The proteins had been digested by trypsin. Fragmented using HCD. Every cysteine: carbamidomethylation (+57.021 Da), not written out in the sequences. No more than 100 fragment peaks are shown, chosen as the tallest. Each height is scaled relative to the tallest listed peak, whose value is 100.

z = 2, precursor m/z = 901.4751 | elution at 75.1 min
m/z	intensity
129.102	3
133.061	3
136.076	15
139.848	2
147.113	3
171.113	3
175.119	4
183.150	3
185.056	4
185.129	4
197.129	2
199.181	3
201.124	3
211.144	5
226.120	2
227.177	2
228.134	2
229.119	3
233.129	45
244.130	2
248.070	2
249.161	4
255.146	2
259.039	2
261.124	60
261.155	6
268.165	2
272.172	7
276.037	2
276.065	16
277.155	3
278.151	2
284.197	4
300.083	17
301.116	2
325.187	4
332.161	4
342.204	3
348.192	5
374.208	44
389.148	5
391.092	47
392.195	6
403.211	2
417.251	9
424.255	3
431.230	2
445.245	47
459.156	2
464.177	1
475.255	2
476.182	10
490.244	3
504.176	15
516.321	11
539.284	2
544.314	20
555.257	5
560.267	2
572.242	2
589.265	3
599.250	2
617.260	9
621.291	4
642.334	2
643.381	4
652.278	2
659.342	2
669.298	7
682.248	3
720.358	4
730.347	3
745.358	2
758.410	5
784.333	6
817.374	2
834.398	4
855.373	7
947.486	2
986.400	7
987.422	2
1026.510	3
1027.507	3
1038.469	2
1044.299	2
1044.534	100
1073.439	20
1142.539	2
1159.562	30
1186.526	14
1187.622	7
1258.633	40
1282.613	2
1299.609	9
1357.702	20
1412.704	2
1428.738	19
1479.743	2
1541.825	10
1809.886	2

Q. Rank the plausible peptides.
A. PYLAVVDPLNVMSMPR (99%)

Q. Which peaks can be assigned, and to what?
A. immonium Y = 136.076; int. AV = 171.113; y1 = 175.119; int. PL-CO = 183.150; int. LA = 185.129; int. PL = 211.144; int. LN = 228.134; a2 = 233.129; int. YL-CO = 249.161; y2-NH3 = 255.146; b2 = 261.124; y2 = 272.172; int. YL = 277.155; int. LAV = 284.197; int. PLN = 325.187; int. YLA = 348.192; b3 = 374.208; y3 = 403.211; a4 = 417.251; int. PLNV = 424.255; b4 = 445.245; y4 = 490.244; a5 = 516.321; b5 = 544.314; y5 = 621.291; b6 = 643.381; y6 = 720.358; b7 = 758.410; y7-NH3 = 817.374; y7 = 834.398; y8 = 947.486; y9-NH3 = 1027.507; y9 = 1044.534; y10-NH3 = 1142.539; y10 = 1159.562; y11 = 1258.633; y12 = 1357.702; y13 = 1428.738; y14 = 1541.825

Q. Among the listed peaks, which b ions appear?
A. b2, b3, b4, b5, b6 and b7.